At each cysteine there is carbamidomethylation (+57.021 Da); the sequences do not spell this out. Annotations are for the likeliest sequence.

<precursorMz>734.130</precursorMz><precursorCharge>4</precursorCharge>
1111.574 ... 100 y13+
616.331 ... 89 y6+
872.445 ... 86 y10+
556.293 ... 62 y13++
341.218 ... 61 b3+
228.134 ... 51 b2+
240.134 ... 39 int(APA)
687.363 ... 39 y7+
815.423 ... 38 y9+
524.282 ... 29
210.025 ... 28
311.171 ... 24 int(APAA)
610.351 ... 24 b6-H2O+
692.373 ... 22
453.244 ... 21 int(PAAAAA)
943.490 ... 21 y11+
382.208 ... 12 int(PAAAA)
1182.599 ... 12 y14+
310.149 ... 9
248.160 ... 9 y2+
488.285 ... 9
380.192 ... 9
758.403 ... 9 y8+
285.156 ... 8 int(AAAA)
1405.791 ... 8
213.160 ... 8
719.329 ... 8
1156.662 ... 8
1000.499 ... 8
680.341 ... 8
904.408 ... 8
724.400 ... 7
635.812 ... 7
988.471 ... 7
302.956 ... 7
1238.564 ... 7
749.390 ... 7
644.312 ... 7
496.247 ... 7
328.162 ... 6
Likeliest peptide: NLITSVSSGAGSGPAPAAAAAAPAAGGAAPAAETK
Certainty: 90%
Other contenders: none found
Chemical formula: C124H205N37O45; Calculated mass: 2932.4890 Da; Matched intensity: 76%; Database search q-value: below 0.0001; Source protein: Large ribosomal subunit protein P1 (rplp-1, P91913); Neutral mass: 2932.491 Da; Order not fixed by the main ion series: N1-L2, T4-A21, P23-A24, P30-E33, T34-K35

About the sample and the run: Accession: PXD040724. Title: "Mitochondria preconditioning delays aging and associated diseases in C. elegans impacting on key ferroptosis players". Sample species: Caenorhabditis elegans. Sample details: material: whole worms; extract: tryptic digest of worm lysate. Digestion was done with trypsin. Measurements were performed with Q Exactive as the instrument.